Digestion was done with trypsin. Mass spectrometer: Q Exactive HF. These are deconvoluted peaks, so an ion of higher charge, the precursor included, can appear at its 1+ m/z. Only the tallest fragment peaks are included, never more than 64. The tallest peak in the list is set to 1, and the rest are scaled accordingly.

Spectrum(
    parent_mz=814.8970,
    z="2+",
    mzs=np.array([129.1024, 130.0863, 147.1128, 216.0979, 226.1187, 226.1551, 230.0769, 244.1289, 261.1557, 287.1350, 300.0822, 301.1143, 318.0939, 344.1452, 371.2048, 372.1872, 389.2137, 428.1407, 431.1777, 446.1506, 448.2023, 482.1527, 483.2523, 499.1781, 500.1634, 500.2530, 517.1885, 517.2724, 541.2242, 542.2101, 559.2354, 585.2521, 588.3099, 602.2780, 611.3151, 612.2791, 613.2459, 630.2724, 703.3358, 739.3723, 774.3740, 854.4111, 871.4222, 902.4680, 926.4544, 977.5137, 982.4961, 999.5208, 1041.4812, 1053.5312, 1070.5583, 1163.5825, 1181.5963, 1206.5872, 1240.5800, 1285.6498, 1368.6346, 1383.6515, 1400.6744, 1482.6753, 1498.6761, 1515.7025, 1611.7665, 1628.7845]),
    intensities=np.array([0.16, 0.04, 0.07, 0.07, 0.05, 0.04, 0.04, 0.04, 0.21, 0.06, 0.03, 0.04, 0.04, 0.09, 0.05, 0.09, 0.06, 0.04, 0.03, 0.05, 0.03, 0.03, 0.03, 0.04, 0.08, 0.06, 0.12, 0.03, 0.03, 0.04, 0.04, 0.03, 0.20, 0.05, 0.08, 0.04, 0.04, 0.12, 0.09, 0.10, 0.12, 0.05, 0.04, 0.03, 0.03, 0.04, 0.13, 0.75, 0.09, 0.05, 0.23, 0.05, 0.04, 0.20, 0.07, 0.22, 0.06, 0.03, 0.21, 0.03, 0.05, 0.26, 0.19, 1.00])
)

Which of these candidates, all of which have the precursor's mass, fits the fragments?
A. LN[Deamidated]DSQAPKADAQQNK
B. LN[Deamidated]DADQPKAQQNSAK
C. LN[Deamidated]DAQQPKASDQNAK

Selected: A, LN[Deamidated]DSQAPKADAQQNK. Count the b and y ions that match: 22 for A, 6 for B and 6 for C.

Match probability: 99%
Identified fragments: 129.1024 (y_1-H2O+); 130.0863 (y_1-NH3+); 147.1128 (y_1+); 216.0979 (int SQ); 226.1551 (int PK); 244.1289 (y_2-NH3+); 261.1557 (y_2+); 287.1350 (int SQA); 300.0822 (int N[Deamidated]DS-H2O); 318.0939 (int N[Deamidated]DS); 344.1452 (b_3+); 371.2048 (y_3-H2O+); 372.1872 (y_3-NH3+); 389.2137 (y_3+); 431.1777 (b_4+); 446.1506 (int N[Deamidated]DSQ); 483.2523 (int PKADA); 517.2724 (y_4+); 541.2242 (b_5-H2O+); 542.2101 (b_5-NH3+); 559.2354 (b_5+); 588.3099 (y_5+); 602.2780 (a_6+); 611.3151 (int PKADAQ); 612.2791 (b_12-NH3++); 613.2459 (b_6-NH3+); 630.2724 (b_6+); 703.3358 (y_6+); 774.3740 (y_7+); 902.4680 (y_8+); 926.4544 (b_9+); 982.4961 (y_9-NH3+); 999.5208 (y_9+); 1041.4812 (b_10+); 1053.5312 (y_10-NH3+); 1070.5583 (y_10+); 1181.5963 (y_11-NH3+); 1240.5800 (b_12+); 1285.6498 (y_12+); 1368.6346 (b_13+); 1383.6515 (y_13-NH3+); 1400.6744 (y_13+); 1482.6753 (b_14+); 1498.6761 (y_14-NH3+); 1515.7025 (y_14+); 1628.7845 (precursor+)